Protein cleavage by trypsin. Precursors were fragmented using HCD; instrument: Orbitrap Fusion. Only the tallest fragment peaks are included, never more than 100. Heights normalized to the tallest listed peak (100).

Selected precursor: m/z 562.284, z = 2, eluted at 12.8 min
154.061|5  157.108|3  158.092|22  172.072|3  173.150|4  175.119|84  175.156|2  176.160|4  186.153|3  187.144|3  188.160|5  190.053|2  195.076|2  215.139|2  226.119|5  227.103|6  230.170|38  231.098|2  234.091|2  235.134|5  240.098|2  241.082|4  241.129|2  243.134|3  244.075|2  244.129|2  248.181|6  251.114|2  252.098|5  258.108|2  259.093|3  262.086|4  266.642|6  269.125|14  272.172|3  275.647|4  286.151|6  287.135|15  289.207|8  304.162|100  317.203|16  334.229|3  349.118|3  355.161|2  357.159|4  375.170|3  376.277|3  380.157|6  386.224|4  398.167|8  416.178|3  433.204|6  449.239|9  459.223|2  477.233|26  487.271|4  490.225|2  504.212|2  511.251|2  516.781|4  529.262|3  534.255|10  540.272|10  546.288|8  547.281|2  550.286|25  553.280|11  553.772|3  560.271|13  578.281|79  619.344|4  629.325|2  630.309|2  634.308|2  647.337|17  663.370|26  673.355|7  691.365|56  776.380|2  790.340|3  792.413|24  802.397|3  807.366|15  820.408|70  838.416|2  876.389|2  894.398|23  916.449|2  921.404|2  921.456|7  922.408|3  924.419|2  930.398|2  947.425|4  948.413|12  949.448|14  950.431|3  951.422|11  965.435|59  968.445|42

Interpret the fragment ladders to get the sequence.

With m/z 562.284 and charge 2+, the precursor has a neutral mass of 1122.553 Da.

y series read C-terminus first; origin at water plus a proton (19.018):
y1 175.119: +156.101 = R
y2 304.162: +129.043 = E
y3 433.204: +129.042 = E
y4 546.288: +113.084 = L/I
y5 647.337: +101.049 = T
y6 807.366: +160.029 = C(+57.02)
What is left from the last y ion to MH+: 316.19 = S with the terminal +229.16

b ladder as read from the N-terminus, with a proton (1.007) as the base:
b1 317.203: +316.196 = S with the terminal +229.16
b2 477.233: +160.030 = C(+57.02)
b3 578.281: +101.048 = T
b4 691.365: +113.084 = L/I
b5 820.408: +129.043 = E
b6 949.448: +129.040 = E
The last b ion falls 156.10 short of MH+ minus water, which corresponds to R

For the matched peptide, (tmt)-SC(cam)TLEER, the calculated mass is 1122.554 Da. The ladders do not distinguish L from I.

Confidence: 0.99
Fragment ions:
157.108 y1-H2O
158.092 y1-NH3
175.119 y1
187.144 TL-CO internal
215.139 TL internal
230.170 intact tag
231.098 EE-CO internal
234.091 C(cam)T-CO internal
241.082 EE-H2O internal
243.134 LE internal
244.075 C(cam)T-H2O internal
259.093 EE internal
262.086 C(cam)T internal
286.151 y2-H2O
287.135 y2-NH3
289.207 a1
304.162 y2
317.203 b1
357.159 C(cam)TL-H2O internal
375.170 C(cam)TL internal
416.178 y3-NH3
433.204 y3
449.239 a2
459.223 b2-H2O
477.233 b2
504.212 C(cam)TLE internal
529.262 y4-NH3
546.288 y4
550.286 a3
553.280 precursor-H2O 2+
553.772 precursor-NH3 2+
560.271 b3-H2O
578.281 b3
629.325 y5-H2O
630.309 y5-NH3
647.337 y5
663.370 a4
673.355 b4-H2O
691.365 b4
790.340 y6-NH3
792.413 a5
802.397 b5-H2O
807.366 y6
820.408 b5
921.456 a6
949.448 b6